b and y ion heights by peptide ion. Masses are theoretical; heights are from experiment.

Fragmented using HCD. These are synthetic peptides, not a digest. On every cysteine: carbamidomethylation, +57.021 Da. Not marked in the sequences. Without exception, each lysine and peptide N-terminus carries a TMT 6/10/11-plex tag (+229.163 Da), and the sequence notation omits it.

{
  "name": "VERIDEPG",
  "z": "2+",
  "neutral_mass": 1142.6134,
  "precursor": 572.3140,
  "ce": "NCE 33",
  "data": [[173.092, 23, "y2"], [329.239, 2, "b1"], [364.237, 1, "b4++"], [421.750, 100, "b5++"], [458.281, 3, "b2"], [486.272, 59, "b6++"], [534.798, 5, "b7++"], [686.347, 2, "y6"], [815.389, 2, "y7"], [842.493, 2, "b5"], [971.536, 2, "b6"]]
}

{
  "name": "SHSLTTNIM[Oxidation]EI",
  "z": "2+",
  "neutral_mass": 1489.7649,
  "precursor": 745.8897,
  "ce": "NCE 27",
  "data": [[408.180, 44, "y3"], [428.740, 5, "b6++"], [454.261, 5, "b2"], [485.761, 58, "b7++"], [521.264, 8, "y4"], [541.293, 6, "b3"], [542.303, 83, "b8++"], [615.821, 100, "b9++"], [654.377, 15, "b4"], [680.342, 85, "b10++"], [755.425, 19, "b5"], [856.473, 11, "b6"], [970.516, 32, "b7"], [1083.600, 39, "b8"], [1230.635, 8, "b9"]]
}

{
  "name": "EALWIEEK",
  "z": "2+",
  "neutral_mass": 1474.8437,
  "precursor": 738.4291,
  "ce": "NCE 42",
  "data": [[359.213, 79, "b1"], [376.276, 32, "y1"], [430.250, 100, "b2"], [505.318, 23, "y2"], [543.334, 80, "b3"], [634.361, 23, "y3"], [729.413, 28, "b4"], [747.445, 16, "y4"], [842.497, 8, "b5"], [933.524, 9, "y5"], [971.540, 5, "b6"], [1046.608, 3, "y6"], [1100.583, 2, "b7"], [1117.646, 3, "y7"]]
}

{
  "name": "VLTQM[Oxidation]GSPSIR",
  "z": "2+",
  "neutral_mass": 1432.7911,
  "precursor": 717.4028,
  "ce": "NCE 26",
  "data": [[175.119, 59, "y1"], [288.203, 6, "y2"], [329.239, 100, "b1"], [442.323, 53, "b2"], [472.288, 29, "y4"], [559.320, 6, "y5"], [671.429, 18, "b4"], [763.377, 12, "y7"], [818.464, 12, "b5"], [875.486, 6, "b6"], [891.435, 12, "y8"], [962.518, 41, "b7"], [992.483, 29, "y9"], [1105.567, 53, "y10"], [1146.603, 6, "b9"], [1259.687, 18, "b10"]]
}

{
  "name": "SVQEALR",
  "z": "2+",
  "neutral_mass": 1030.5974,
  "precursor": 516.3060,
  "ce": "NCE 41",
  "data": [[175.119, 100, "y1"], [288.203, 7, "y2"], [317.202, 17, "b1"], [359.240, 27, "y3"], [416.271, 28, "b2"], [488.283, 5, "y4"], [544.329, 41, "b3"], [616.341, 9, "y5"], [673.372, 73, "b4"], [715.410, 12, "y6"], [744.409, 44, "b5"]]
}

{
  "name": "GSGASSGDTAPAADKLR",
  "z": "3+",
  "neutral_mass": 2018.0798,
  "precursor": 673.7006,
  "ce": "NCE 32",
  "data": [[175.119, 14, "y1"], [287.192, 4, "b1"], [288.203, 2, "y2"], [323.234, 52, "y3++"], [374.224, 3, "b2"], [380.748, 4, "y4++"], [416.266, 2, "y5++"], [431.245, 3, "b3"], [500.311, 60, "y7++"], [502.282, 12, "b4"], [535.830, 13, "y8++"], [586.353, 100, "y9++"], [589.314, 12, "b5"], [643.867, 3, "y10++"], [645.461, 6, "y3"], [672.378, 4, "y11++"], [676.346, 8, "b6"], [715.894, 3, "y12++"], [733.368, 6, "b7"], [759.410, 4, "y13++"], [760.488, 3, "y4"], [794.928, 2, "y14++"], [823.439, 5, "y15++"], [831.525, 4, "y5"], [848.395, 57, "b8"], [866.449, 7, "b15++"], [866.955, 9, "y16++"], [902.562, 5, "y6"], [922.991, 15, "b16++"], [949.442, 11, "b9"], [999.615, 39, "y7"], [1020.480, 20, "b10"], [1070.652, 4, "y8"], [1171.700, 2, "y9"], [1259.607, 1, "b13"], [1374.633, 10, "b14"]]
}

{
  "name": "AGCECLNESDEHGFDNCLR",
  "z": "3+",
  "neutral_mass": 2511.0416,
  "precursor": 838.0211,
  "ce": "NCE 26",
  "data": [[175.119, 16, "y1"], [288.203, 5, "y2"], [301.207, 6, "b1"], [358.229, 3, "b2"], [448.234, 4, "y3"], [509.730, 54, "y8++"], [518.259, 8, "b3"], [562.277, 47, "y4"], [574.251, 30, "y9++"], [631.765, 8, "y10++"], [647.302, 20, "b4"], [675.281, 27, "y11++"], [677.304, 18, "y5"], [739.802, 11, "y12++"], [796.823, 13, "y13++"], [807.333, 37, "b5"], [824.372, 27, "y6"], [844.846, 23, "b13++"], [853.365, 7, "y14++"], [881.393, 100, "y7"], [918.380, 14, "b14++"], [920.417, 29, "b6"], [933.381, 6, "y15++"], [975.893, 54, "b15++"], [1018.452, 28, "y8"], [1032.915, 8, "b16++"], [1034.460, 15, "b7"], [1106.428, 6, "y18++"], [1112.930, 8, "b17++"], [1147.495, 11, "y9"], [1163.502, 20, "b8"], [1250.534, 5, "b9"], [1262.522, 8, "y10"], [1349.554, 16, "y11"], [1365.561, 25, "b10"], [1478.596, 7, "y12"], [1494.604, 29, "b11"], [1592.639, 5, "y13"]]
}

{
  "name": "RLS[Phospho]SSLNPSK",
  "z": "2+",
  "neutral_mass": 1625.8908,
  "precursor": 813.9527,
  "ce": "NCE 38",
  "data": [[376.276, 44, "y1"], [386.271, 50, "b1"], [463.308, 9, "y2"], [499.355, 12, "b2"], [560.361, 100, "y3"], [674.403, 26, "y4"], [787.488, 9, "y5"], [874.520, 9, "y6"], [961.552, 18, "y7"], [1067.545, 5, "b7"]]
}

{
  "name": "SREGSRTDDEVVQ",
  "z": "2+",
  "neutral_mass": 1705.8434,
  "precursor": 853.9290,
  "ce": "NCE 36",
  "data": [[147.076, 12, "y1"], [246.145, 10, "y2"], [317.202, 3, "b1"], [451.754, 7, "b6++"], [473.303, 5, "b2"], [502.278, 4, "b7++"], [559.791, 74, "b8++"], [602.346, 5, "b3"], [617.305, 100, "b9++"], [681.826, 37, "b10++"], [695.831, 2, "y12++"], [731.360, 24, "b11++"], [746.399, 1, "b5"], [780.894, 27, "b12++"], [961.458, 1, "y8"], [1105.512, 4, "y10"], [1118.575, 1, "b8"], [1234.555, 3, "y11"]]
}

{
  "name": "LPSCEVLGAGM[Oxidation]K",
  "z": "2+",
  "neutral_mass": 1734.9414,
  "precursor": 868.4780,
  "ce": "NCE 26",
  "data": [[343.254, 100, "b1"], [376.276, 9, "y1"], [440.307, 2, "b2"], [523.311, 2, "y2"], [527.339, 2, "b3"], [580.333, 9, "y3"], [651.370, 4, "y4"], [687.370, 2, "b4"], [697.354, 25, "y11++"], [708.391, 19, "y5"], [816.412, 9, "b5"], [821.475, 11, "y6"], [915.481, 13, "b6"], [920.544, 6, "y7"], [1028.565, 13, "b7"], [1049.586, 2, "y8"], [1085.586, 5, "b8"], [1156.623, 6, "b9"], [1209.617, 2, "y9"], [1213.645, 3, "b10"], [1296.649, 3, "y10"], [1360.680, 2, "b11"], [1393.702, 58, "y11"]]
}

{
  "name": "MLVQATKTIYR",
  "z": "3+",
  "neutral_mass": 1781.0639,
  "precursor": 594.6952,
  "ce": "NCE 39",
  "data": [[175.119, 100, "y1"], [338.182, 10, "y2"], [361.211, 61, "b1"], [451.266, 6, "y3"], [455.290, 6, "y5++"], [474.295, 69, "b2"], [505.813, 7, "y6++"], [541.332, 11, "y7++"], [552.314, 9, "y4"], [573.363, 66, "b3"], [605.361, 29, "y8++"], [615.886, 36, "b7++"], [654.896, 34, "y9++"], [666.410, 54, "b8++"], [701.422, 29, "b4"], [711.438, 60, "y10++"], [722.952, 31, "b9++"], [772.459, 16, "b5"], [804.483, 33, "b10++"], [873.507, 7, "b6"], [1081.657, 10, "y7"], [1209.715, 9, "y8"]]
}

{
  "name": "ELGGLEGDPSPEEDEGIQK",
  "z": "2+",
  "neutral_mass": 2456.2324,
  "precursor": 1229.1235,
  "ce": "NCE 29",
  "data": [[359.213, 12, "b1"], [376.276, 12, "y1"], [472.297, 10, "b2"], [504.334, 12, "y2"], [529.318, 4, "b3"], [586.340, 6, "b4"], [617.418, 2, "y3"], [674.440, 10, "y4"], [699.424, 10, "b5"], [803.482, 15, "y5"], [828.466, 17, "b6"], [885.488, 6, "b7"], [918.509, 6, "y6"], [1000.515, 100, "b8"], [1047.552, 4, "y7"], [1184.600, 10, "b10"], [1273.647, 15, "y9"], [1360.679, 2, "y10"], [1410.695, 2, "b12"], [1457.732, 69, "y11"], [1539.738, 2, "b13"], [1572.759, 2, "y12"], [1629.781, 8, "y13"], [1654.765, 6, "b14"], [1758.823, 4, "y14"], [1783.807, 2, "b15"], [1985.950, 2, "y17"]]
}

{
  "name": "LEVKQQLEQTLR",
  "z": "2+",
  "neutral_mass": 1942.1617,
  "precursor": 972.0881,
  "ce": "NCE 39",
  "data": [[175.119, 89, "y1"], [288.203, 19, "y2"], [343.254, 59, "b1"], [389.251, 19, "y3"], [472.297, 100, "b2"], [517.309, 68, "y4"], [571.365, 29, "b3"], [592.874, 36, "b6++"], [646.352, 25, "y5"], [649.416, 19, "b7++"], [686.909, 9, "y9++"], [713.937, 36, "b8++"], [736.443, 26, "y10++"], [759.436, 15, "y6"], [777.966, 34, "b9++"], [800.965, 15, "y11++"], [828.490, 21, "b10++"], [885.032, 15, "b11++"], [887.495, 16, "y7"], [928.623, 17, "b4"], [1015.553, 17, "y8"], [1056.682, 12, "b5"], [1184.740, 12, "b6"], [1297.824, 7, "b7"], [1372.811, 14, "y9"], [1426.867, 11, "b8"], [1471.879, 11, "y10"], [1554.926, 4, "b9"], [1600.922, 9, "y11"]]
}